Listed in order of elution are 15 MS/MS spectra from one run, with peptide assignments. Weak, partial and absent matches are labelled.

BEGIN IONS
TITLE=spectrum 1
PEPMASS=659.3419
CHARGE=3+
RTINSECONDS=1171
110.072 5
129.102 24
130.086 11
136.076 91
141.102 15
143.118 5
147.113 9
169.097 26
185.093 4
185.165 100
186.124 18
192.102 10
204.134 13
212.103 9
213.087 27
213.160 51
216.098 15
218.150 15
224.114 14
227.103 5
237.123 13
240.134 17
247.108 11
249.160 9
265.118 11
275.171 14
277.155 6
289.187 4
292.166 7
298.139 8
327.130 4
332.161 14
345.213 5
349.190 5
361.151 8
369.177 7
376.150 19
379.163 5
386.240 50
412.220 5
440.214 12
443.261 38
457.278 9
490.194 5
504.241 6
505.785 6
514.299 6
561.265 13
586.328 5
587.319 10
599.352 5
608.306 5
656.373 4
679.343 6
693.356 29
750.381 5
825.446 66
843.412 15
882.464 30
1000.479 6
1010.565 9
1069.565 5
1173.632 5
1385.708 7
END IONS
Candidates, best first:
1) VLYTNPDYK(+57.02)PEAAAPAAK - tentative
2) VLYTNPDYKPE(+57.02)AAAPAAK - doubtful
Precursor neutral mass: 1975.004 Da
Explained peaks, taking the likeliest candidate: 129.10 = y1-H2O, 130.09 = y1-NH3, 136.08 = Y immonium, 141.10 = internal-AP-CO, 147.11 = y1, 169.10 = internal-AP, 185.09 = internal-PD-CO, 185.17 = a2, 212.10 = internal-NP, 213.09 = internal-PD, 213.16 = b2, 216.10 = internal-TN, 218.15 = y2, 227.10 = internal-PE, 237.12 = internal-YT-CO, 240.13 = internal-AAP, 247.11 = internal-YT-H2O, 249.16 = internal-LY-CO, 265.12 = internal-YT, 277.16 = internal-LY, 289.19 = y3, 298.14 = internal-PEA, 327.13 = internal-NPD, 361.15 = internal-YTN-H2O, 369.18 = internal-PEAA, 376.15 = internal-PDY, 379.16 = internal-YTN, 386.24 = y4, 412.22 = internal-K(+57.02)PE, 440.21 = internal-PEAAA, 457.28 = y5, 490.19 = internal-NPDY, 505.79 = y10++, 561.27 = internal-PDYK(+57.02), 587.32 = y11++, 599.35 = y7, 693.36 = y13++, 750.38 = y14++, 825.45 = y9, 1010.57 = y10, 1173.63 = y11, 1385.71 = y13

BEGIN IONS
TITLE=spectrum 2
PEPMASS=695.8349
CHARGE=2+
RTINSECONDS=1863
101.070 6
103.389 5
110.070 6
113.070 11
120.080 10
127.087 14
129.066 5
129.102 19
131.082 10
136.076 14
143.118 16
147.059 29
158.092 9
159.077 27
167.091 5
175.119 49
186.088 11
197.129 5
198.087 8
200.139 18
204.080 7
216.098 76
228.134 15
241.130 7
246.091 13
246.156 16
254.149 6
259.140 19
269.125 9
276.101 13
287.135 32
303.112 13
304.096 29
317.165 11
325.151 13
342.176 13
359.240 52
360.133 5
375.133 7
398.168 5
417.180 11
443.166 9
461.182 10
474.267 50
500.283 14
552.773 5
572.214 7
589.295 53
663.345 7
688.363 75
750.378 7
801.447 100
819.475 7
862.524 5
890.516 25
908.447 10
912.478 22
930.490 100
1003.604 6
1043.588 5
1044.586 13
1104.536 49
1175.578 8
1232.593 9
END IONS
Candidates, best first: not identified
Precursor neutral mass: 1389.655 Da

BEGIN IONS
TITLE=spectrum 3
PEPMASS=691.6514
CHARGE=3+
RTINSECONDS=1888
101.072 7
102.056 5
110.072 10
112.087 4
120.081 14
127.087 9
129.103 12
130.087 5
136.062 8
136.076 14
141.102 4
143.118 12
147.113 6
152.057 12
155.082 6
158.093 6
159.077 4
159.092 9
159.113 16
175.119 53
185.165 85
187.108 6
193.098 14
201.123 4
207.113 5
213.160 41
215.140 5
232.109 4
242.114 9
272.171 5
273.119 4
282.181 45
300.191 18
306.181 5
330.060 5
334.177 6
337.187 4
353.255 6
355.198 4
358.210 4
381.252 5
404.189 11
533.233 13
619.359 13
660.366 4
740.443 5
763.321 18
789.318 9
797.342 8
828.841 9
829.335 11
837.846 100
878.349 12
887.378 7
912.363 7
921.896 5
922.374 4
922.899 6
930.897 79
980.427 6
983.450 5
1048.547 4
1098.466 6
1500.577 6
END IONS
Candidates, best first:
1) LVSVPGSLAAYDDTEENDR, carrying a sodium ion in place of a proton (+21.982 Da) at an undetermined site - fairly confident
Precursor neutral mass: 2071.932 Da
Explained peaks: 102.06 = E immonium, 112.09 = R-NH3 immonium, 127.09 = internal-PG-CO, 136.08 = Y immonium, 155.08 = internal-PG, 158.09 = y1-NH3, 159.11 = internal-VS-CO, 175.12 = y1, 185.17 = a2, 187.11 = internal-VS, 201.12 = internal-SL, 213.16 = b2, 242.11 = internal-PGS, 273.12 = y2-NH3, 282.18 = b3-H2O, 300.19 = b3, 355.20 = internal-PGSL, 381.25 = b4-H2O, 404.19 = y3, 533.23 = y4, 763.32 = y6, 789.32 = y14++, 828.84 = y15-H2O++, 829.34 = y15-NH3++, 837.85 = y15++, 878.35 = y7, 887.38 = y16++, 921.90 = y17-H2O++, 922.37 = y17-NH3++, 930.90 = y17++, 980.43 = y18++

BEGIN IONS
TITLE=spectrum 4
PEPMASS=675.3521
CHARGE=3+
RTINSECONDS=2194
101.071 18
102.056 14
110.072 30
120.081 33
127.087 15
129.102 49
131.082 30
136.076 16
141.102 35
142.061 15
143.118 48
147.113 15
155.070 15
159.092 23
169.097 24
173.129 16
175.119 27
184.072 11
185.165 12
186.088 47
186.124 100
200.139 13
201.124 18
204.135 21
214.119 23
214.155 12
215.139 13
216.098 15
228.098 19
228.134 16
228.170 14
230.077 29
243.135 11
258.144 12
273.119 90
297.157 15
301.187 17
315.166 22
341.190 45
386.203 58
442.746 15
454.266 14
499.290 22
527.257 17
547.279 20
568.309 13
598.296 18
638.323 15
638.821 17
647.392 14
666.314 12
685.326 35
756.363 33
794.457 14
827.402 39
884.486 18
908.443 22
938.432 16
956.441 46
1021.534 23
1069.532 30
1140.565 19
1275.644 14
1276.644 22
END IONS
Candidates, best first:
1) (+57.02)-TNLLSLNAAIEAASAGEHGK - leaning
Precursor neutral mass: 2023.034 Da
Explained peaks: 102.06 = E immonium, 110.07 = H immonium, 129.10 = y1-H2O, 131.08 = a1, 147.11 = y1, 186.12 = y2-H2O, 204.14 = y2, 216.10 = internal-SAG, 273.12 = b2, 297.16 = internal-SLN-H2O, 315.17 = internal-SLN, 341.19 = y3, 386.20 = b3, 499.29 = b4, 527.26 = y5, 568.31 = b5-H2O, 598.30 = y6, 685.33 = y7, 756.36 = y8, 827.40 = y9, 884.49 = b8, 938.43 = y10-H2O, 956.44 = y10, 1069.53 = y11, 1140.57 = y12

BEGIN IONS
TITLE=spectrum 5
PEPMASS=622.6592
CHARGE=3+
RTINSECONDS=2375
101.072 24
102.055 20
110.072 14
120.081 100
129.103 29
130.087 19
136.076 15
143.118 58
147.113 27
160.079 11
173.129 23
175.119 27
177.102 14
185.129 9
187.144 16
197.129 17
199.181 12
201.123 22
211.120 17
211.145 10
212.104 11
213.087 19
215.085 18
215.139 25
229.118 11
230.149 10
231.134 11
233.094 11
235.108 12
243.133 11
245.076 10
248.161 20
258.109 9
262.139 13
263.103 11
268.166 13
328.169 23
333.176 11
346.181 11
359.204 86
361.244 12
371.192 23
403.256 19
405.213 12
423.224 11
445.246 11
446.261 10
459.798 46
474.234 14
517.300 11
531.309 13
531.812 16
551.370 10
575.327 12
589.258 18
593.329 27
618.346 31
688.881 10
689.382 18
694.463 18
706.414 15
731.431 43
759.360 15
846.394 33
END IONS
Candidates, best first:
1) MTLVTSGSDEIIEQITK via the M+1 peak - fairly confident
Calculated monoisotopic mass: 1863.9499 Da
Matched intensity: 27%
Precursor neutral mass: 1864.956 Da (M+1 peak)
Order not shown by the fragments: M1-T2, T5-I11, E13-Q14
Explained peaks: 101.07 = Q immonium, 102.06 = E immonium, 129.10 = y1-H2O, 130.09 = y1-NH3, 147.11 = y1, 215.09 = b2-H2O, 230.15 = y2-H2O, 231.13 = y2-NH3, 233.09 = b2, 248.16 = y2, 328.17 = b3-H2O, 346.18 = b3, 361.24 = y3, 371.19 = internal-IEQ, 445.25 = b4, 618.35 = y5, 731.43 = y6

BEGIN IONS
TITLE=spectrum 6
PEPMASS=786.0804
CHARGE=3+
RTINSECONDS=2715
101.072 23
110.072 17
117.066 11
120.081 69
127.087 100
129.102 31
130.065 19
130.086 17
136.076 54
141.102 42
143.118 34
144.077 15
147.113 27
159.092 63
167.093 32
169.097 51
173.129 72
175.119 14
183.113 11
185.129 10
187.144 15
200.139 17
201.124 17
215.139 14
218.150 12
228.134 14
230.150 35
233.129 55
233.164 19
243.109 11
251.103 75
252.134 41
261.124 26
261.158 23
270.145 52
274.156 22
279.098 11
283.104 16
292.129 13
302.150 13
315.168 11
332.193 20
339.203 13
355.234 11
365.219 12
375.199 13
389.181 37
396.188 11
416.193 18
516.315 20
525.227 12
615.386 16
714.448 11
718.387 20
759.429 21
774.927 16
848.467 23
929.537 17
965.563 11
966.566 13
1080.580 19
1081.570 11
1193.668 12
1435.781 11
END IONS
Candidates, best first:
1) DYPATIFLNQLDGH(+57.02)VVAINAK - doubtful
2) DYPATIFLNQLDGH(+57.02)VVALNAK - doubtful
Precursor neutral mass: 2355.219 Da
Explained peaks, taking the likeliest candidate: 101.07 = Q immonium, 110.07 = H immonium, 120.08 = F immonium, 129.10 = y1-H2O, 130.09 = y1-NH3, 136.08 = Y immonium, 147.11 = y1, 200.14 = y2-H2O, 201.12 = y2-NH3, 218.15 = y2, 251.10 = a2, 252.13 = internal-PAT-H2O, 270.15 = internal-PAT, 279.10 = b2, 315.17 = y3-NH3, 332.19 = y3, 516.32 = y5, 615.39 = y6, 714.45 = y7, 718.39 = y13++, 774.93 = y14++, 848.47 = y15++, 965.56 = y9, 966.57 = y9 M+1, 1080.58 = y10, 1193.67 = y11, 1435.78 = y13

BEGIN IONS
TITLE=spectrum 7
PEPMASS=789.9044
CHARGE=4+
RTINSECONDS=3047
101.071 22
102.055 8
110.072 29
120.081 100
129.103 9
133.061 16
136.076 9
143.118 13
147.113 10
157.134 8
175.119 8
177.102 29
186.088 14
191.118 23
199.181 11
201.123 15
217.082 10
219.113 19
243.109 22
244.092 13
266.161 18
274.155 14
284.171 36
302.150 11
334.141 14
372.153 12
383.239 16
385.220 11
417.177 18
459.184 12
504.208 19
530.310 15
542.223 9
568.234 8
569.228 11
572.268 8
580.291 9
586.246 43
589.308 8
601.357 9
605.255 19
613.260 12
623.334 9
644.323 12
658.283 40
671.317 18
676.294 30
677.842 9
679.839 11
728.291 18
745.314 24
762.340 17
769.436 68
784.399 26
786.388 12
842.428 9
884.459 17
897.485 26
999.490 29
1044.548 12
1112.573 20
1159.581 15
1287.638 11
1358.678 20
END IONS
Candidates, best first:
1) FADISHILFDQAILSEGGQLDDPAAFVHK via the M+2 peak - confident
Calculated monoisotopic mass: 3153.5771 Da
Matched intensity: 63%
Precursor neutral mass: 3155.588 Da (M+2 peak)
Order not shown by the fragments: F1-A2, I4-H6, L14-E16, G17-Q19, P23-A24
Explained peaks: 101.07 = Q immonium, 102.06 = E immonium, 110.07 = H immonium, 120.08 = F immonium, 129.10 = y1-H2O, 147.11 = y1, 186.09 = internal-GQ, 191.12 = a2, 201.12 = y5+++, 217.08 = internal-SE, 219.11 = b2, 243.11 = internal-GGQ, 244.09 = internal-DQ, 266.16 = y2-H2O, 284.17 = y2, 334.14 = b3, 372.15 = internal-EGGQ, 383.24 = y3, 385.22 = y7++, 530.31 = y4, 580.29 = b10++, 623.33 = internal-PAAFVH, 644.32 = b11++, 671.32 = b6, 677.84 = y13++, 679.84 = b12++, 769.44 = y7, 784.40 = b7, 842.43 = y16++, 884.46 = y8, 897.49 = b8, 999.49 = y9, 1044.55 = b9, 1112.57 = y10, 1159.58 = b10, 1287.64 = b11, 1358.68 = b12

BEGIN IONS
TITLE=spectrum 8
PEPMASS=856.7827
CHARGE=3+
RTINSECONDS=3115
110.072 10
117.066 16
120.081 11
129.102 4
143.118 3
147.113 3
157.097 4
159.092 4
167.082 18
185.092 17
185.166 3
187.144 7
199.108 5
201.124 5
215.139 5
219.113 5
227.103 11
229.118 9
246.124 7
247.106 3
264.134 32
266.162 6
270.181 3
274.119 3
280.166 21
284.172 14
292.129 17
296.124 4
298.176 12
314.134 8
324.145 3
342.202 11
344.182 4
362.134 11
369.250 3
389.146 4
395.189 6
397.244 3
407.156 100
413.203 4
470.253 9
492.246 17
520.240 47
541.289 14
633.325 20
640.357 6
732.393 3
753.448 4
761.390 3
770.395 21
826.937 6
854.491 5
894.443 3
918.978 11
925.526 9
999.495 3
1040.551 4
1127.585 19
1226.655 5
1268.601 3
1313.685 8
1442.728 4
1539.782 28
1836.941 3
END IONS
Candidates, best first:
1) (+57.02)-SFDILVPSLPESVSDATLVAWHK - leaning
Precursor neutral mass: 2567.326 Da
Explained peaks: 110.07 = H immonium, 117.07 = a1, 120.08 = F immonium, 129.10 = y1-H2O, 147.11 = y1, 157.10 = internal-PS-CO, 159.09 = W immonium, 167.08 = internal-PS-H2O, 185.09 = internal-PS, 187.14 = internal-TL-CO, 199.11 = internal-PE-CO, 201.12 = internal-SL, 215.14 = internal-TL, 227.10 = internal-PE, 229.12 = internal-DI, 264.13 = a2, 266.16 = y2-H2O, 274.12 = b2-H2O, 280.17 = internal-PSL-H2O, 284.17 = y2, 292.13 = b2, 296.12 = internal-PES-H2O, 298.18 = internal-PSL, 314.13 = internal-PES, 324.15 = internal-WH, 342.20 = internal-DIL, 389.15 = b3-H2O, 397.24 = internal-LVPS, 407.16 = b3, 413.20 = internal-PESV, 470.25 = y3, 492.25 = a4, 520.24 = b4, 541.29 = y4, 633.33 = b5, 640.36 = y5, 732.39 = b6, 753.45 = y6, 761.39 = y14-H2O++, 770.40 = y14++, 826.94 = y15++, 854.49 = y7, 918.98 = y17++, 925.53 = y8, 1040.55 = y9, 1127.59 = y10, 1226.66 = y11, 1313.69 = y12, 1442.73 = y13, 1539.78 = y14, 1836.94 = y17

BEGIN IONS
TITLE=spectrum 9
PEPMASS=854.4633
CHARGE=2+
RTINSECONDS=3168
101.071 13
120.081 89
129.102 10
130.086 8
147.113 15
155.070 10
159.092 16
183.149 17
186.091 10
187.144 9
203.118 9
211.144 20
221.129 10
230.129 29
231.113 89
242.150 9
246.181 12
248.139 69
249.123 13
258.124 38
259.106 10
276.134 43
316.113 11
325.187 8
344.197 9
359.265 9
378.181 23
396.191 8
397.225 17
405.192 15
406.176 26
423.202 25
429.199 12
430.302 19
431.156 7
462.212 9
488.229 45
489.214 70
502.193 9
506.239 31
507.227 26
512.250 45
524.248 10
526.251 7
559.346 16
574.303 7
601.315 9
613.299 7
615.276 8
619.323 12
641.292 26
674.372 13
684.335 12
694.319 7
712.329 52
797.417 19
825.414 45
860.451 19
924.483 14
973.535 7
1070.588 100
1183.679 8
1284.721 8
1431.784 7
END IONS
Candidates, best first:
1) QFFTIPLWDEALVK via the M+1 peak - confident
Calculated monoisotopic mass: 1705.9079 Da
Matched intensity: 75%
Precursor neutral mass: 1706.912 Da (M+1 peak)
Order not shown by the fragments: Q1-F2
Explained peaks: 101.07 = a1, 120.08 = F immonium, 129.10 = y1-H2O, 130.09 = y1-NH3, 147.11 = y1, 159.09 = W immonium, 183.15 = internal-IP-CO, 211.14 = internal-IP, 221.13 = internal-FT-CO, 231.11 = internal-FT-H2O, 246.18 = y2, 248.14 = a2, 249.12 = internal-FT, 258.12 = b2-H2O, 259.11 = b2-NH3, 276.13 = b2, 316.11 = internal-DEA, 359.27 = y3, 378.18 = internal-FFT-H2O, 396.19 = internal-FFT, 397.23 = internal-PLW, 405.19 = b3-H2O, 406.18 = b3-NH3, 423.20 = b3, 429.20 = internal-DEAL, 430.30 = y4, 431.16 = internal-WDE, 502.19 = internal-WDEA, 506.24 = b4-H2O, 507.23 = b4-NH3, 512.25 = internal-PLWD, 524.25 = b4, 559.35 = y5, 619.32 = b5-H2O, 641.29 = internal-PLWDE, 674.37 = y6, 712.33 = internal-PLWDEA, 860.45 = y7, 973.54 = y8, 1070.59 = y9, 1183.68 = y10, 1284.72 = y11, 1431.78 = y12

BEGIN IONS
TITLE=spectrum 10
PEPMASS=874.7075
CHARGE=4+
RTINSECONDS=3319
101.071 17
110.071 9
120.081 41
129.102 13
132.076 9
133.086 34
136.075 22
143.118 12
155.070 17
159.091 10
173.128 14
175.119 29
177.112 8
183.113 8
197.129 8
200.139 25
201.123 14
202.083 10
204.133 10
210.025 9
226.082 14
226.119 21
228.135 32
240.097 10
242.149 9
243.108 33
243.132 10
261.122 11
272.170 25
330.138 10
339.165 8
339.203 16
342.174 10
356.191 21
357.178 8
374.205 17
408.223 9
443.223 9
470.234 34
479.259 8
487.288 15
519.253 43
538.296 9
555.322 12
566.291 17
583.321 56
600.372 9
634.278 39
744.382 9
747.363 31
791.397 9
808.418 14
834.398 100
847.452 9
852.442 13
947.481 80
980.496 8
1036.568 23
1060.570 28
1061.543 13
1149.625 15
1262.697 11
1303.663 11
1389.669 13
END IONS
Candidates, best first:
1) NLNQLPQISALNQQELTSLSNQLLSLDSQER via the M+1 peak - leaning
Precursor neutral mass: 3494.801 Da (M+1 peak)
Explained peaks: 101.07 = Q immonium, 173.13 = internal-IS-CO, 175.12 = y1, 183.11 = internal-IS-H2O, 200.14 = a2, 201.12 = internal-IS, 202.08 = internal-SN, 226.12 = internal-PQ, 228.14 = b2, 242.15 = internal-QL, 243.11 = internal-NQ, 243.13 = internal-EL, 339.20 = internal-QLP, 342.17 = b3, 356.19 = internal-LNQ, 443.22 = internal-LSNQ, 470.23 = b4, 519.25 = y4, 555.32 = a5, 566.29 = b5-NH3, 583.32 = b5, 634.28 = y5, 747.36 = y6, 791.40 = b7-NH3, 834.40 = y7, 947.48 = y8, 1060.57 = y9

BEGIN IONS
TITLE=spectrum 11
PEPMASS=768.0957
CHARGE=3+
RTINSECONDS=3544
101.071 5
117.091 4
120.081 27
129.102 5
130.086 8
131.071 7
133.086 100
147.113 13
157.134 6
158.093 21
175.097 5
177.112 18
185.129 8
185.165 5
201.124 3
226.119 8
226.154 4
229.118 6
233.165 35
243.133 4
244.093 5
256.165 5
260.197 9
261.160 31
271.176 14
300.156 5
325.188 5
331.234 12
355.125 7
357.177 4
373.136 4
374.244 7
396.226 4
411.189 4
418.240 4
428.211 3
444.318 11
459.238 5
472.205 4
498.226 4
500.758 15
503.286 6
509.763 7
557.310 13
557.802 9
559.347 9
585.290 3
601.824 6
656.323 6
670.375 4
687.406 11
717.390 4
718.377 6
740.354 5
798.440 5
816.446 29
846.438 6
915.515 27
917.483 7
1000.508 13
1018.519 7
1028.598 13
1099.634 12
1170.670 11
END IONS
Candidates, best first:
1) FLLESGAQATLAALVEQDLALK via the M+1 peak - confident
Calculated monoisotopic mass: 2300.2628 Da
Matched intensity: 58%
Precursor neutral mass: 2301.265 Da (M+1 peak)
Order not shown by the fragments: F1-L2, S5-A7, A9-T10
Explained peaks: 101.07 = Q immonium, 120.08 = F immonium, 129.10 = y1-H2O, 130.09 = y1-NH3, 147.11 = y1, 157.13 = internal-LA-CO, 185.13 = internal-LA, 201.12 = internal-VE-CO, 229.12 = internal-VE, 233.17 = a2, 243.13 = internal-LE, 244.09 = internal-QD, 256.17 = internal-LAA, 260.20 = y2, 261.16 = b2, 300.16 = internal-DLA, 331.23 = y3, 355.13 = internal-EQD-H2O, 357.18 = internal-VEQ, 373.14 = internal-EQD, 374.24 = b3, 428.21 = internal-QDLA, 444.32 = y4, 472.21 = internal-VEQD, 503.29 = b4, 559.35 = y5, 670.38 = y6-NH3, 687.41 = y6, 718.38 = b7, 798.44 = y7-H2O, 816.45 = y7, 846.44 = b8, 915.52 = y8, 1000.51 = b10-H2O, 1018.52 = b10, 1028.60 = y9, 1099.63 = y10, 1170.67 = y11

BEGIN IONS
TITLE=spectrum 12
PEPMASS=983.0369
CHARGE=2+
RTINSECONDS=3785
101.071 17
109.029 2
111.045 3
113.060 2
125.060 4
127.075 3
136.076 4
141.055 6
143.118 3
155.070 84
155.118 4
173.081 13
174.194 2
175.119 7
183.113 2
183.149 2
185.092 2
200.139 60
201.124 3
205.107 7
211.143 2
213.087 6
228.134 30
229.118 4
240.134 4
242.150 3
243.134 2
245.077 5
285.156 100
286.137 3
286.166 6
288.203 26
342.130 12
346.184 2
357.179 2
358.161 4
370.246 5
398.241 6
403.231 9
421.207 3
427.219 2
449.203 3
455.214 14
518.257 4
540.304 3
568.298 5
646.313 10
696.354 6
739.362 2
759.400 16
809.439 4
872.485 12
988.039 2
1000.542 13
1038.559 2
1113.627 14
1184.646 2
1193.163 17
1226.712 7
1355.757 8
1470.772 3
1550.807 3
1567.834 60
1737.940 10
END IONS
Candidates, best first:
1) (+57.02)-AVGLPDELLQILQDDLR - leaning
Precursor neutral mass: 1964.059 Da
Explained peaks: 101.07 = a1, 175.12 = y1, 183.15 = internal-LP-CO, 185.09 = internal-PD-CO, 200.14 = a2, 201.12 = internal-DL-CO, 211.14 = internal-LP, 213.09 = internal-PD, 228.13 = b2, 229.12 = internal-DL, 242.15 = internal-LQ, 243.13 = internal-EL, 245.08 = internal-DE, 285.16 = b3, 288.20 = y2, 342.13 = internal-PDE, 357.18 = internal-LQD, 358.16 = internal-DEL, 370.25 = a4, 398.24 = b4, 403.23 = y3, 455.21 = internal-LPDE, 518.26 = y4, 568.30 = internal-PDELL, 646.31 = y5, 696.35 = internal-PDELLQ, 739.36 = b7, 759.40 = y6, 872.49 = y7, 1000.54 = y8, 1113.63 = y9, 1226.71 = y10, 1355.76 = y11, 1470.77 = y12, 1550.81 = y13-NH3, 1567.83 = y13, 1737.94 = y15

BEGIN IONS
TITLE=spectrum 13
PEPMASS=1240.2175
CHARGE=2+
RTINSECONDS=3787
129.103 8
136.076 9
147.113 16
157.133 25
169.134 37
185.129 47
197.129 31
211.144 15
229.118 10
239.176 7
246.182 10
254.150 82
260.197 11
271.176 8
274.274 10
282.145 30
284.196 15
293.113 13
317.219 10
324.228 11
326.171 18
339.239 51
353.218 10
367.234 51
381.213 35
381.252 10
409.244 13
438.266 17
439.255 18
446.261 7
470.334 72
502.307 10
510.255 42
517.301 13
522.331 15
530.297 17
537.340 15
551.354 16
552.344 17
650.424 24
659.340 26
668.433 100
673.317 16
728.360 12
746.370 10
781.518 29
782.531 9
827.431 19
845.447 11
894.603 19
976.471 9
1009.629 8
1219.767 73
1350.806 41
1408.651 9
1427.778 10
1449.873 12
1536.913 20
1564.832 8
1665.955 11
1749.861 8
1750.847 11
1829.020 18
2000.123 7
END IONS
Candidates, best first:
1) AIVPVGVYETVMPLDILPTPLLK via the M+1 peak - confident
Calculated monoisotopic mass: 2477.4219 Da
Matched intensity: 51%
Precursor neutral mass: 2478.420 Da (M+1 peak)
Order not shown by the fragments: A1-I2, V5-G6, V7-T10, P13-L14, P18-T19, P20-L21
Explained peaks: 129.10 = y1-H2O, 136.08 = Y immonium, 147.11 = y1, 157.13 = a2, 185.13 = b2, 254.15 = internal-PVG, 260.20 = y2, 284.20 = b3, 324.23 = internal-ILP, 326.17 = internal-PLD, 353.22 = internal-VPVG, 381.25 = b4, 409.24 = internal-LPTP, 439.26 = internal-PLDI, 470.33 = y4, 522.33 = internal-PTPLL, 537.34 = b6, 650.42 = y6-H2O, 668.43 = y6, 781.52 = y7, 894.60 = y8, 1009.63 = y9, 1219.77 = y11, 1350.81 = y12, 1449.87 = y13

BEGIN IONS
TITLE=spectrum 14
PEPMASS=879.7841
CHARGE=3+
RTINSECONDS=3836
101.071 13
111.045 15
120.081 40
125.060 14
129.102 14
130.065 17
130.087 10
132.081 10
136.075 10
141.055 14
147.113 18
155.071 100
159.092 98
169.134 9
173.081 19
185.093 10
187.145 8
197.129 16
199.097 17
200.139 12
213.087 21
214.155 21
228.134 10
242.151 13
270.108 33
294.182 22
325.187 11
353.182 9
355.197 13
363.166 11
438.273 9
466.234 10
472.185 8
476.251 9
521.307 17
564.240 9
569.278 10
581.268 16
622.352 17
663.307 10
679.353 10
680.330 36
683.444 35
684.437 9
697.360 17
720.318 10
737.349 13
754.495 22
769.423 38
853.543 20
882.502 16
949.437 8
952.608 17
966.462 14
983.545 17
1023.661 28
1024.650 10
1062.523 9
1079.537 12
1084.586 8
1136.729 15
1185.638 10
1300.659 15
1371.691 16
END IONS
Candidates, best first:
1) QIQNNVGPDLWADTTTLFTNLFK via the M+1 peak - confident
Calculated monoisotopic mass: 2635.3282 Da
Matched intensity: 57%
Precursor neutral mass: 2636.330 Da (M+1 peak)
Order not shown by the fragments: Q1-I2, Q3-V6, G7-D9, N20-L21
Explained peaks: 101.07 = a1, 120.08 = F immonium, 129.10 = y1-H2O, 130.09 = y1-NH3, 147.11 = y1, 159.09 = W immonium, 200.14 = internal-NL-CO, 213.09 = internal-PD, 214.16 = a2, 228.13 = internal-NL, 242.15 = b2, 270.11 = internal-GPD, 294.18 = y2, 353.18 = b3-NH3, 363.17 = internal-FTN, 466.23 = b4-H2O, 476.25 = internal-LFTN, 521.31 = y4, 581.27 = b5-NH3, 622.35 = y5, 679.35 = b6-H2O, 680.33 = b6-NH3, 697.36 = b6, 737.35 = b7-NH3, 769.42 = y6, 882.50 = y7, 949.44 = b9-NH3, 966.46 = b9, 983.55 = y8, 1062.52 = b10-NH3, 1079.54 = b10, 1084.59 = y9, 1185.64 = y10, 1300.66 = y11, 1371.69 = y12

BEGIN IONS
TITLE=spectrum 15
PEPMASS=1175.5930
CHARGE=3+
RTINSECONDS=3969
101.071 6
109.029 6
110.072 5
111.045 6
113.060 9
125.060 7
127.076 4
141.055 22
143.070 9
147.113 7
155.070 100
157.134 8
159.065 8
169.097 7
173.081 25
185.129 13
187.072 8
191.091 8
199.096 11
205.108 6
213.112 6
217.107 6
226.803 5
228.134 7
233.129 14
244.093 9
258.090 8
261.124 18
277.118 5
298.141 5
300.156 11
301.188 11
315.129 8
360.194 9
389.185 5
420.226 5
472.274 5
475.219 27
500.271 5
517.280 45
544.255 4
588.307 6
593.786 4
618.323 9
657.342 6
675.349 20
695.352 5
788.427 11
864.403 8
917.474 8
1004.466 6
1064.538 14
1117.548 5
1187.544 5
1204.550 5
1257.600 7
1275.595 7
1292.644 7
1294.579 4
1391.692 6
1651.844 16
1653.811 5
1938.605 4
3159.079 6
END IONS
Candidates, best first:
1) ALDSLDFDQTVALADKVAPYVDIFEIGTPC(+57.02)IK - fairly confident
Calculated monoisotopic mass: 3523.7796 Da
Matched intensity: 35%
Precursor neutral mass: 3523.757 Da
Order not shown by the fragments: A1-L2, S4-L5, D6-A18, P19-V21, D22-I23, C30-I31
Explained peaks: 101.07 = Q immonium, 147.11 = y1, 157.13 = a2, 185.13 = b2, 300.16 = b3, 360.19 = internal-PYV, 420.23 = y3, 472.27 = a5, 475.22 = internal-PYVD, 500.27 = b5, 517.28 = y4, 618.32 = y5, 657.34 = y6-H2O, 675.35 = y6, 788.43 = y7, 917.47 = y8, 1064.54 = y9, 1187.54 = b11-H2O, 1292.64 = y11, 1651.84 = y14

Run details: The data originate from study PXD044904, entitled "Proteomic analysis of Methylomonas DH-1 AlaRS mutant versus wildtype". Species sampled: Methylomonas sp. The study asks why a single-point mutation (L219M) in alanyl-tRNA synthetase raises lactate tolerance in the methanotroph Methylomonas sp. DH-1. Whole-cell proteomes of strains carrying wild-type AlaRS or AlaRS L219M were compared under normal growth and lactate stress. Sample details: strain: DH-1; material: cells; medium: nitrate mineral salts medium with 20% methane. The protease used was trypsin. Note that the data were acquired on Q Exactive Plus with HCD fragmentation.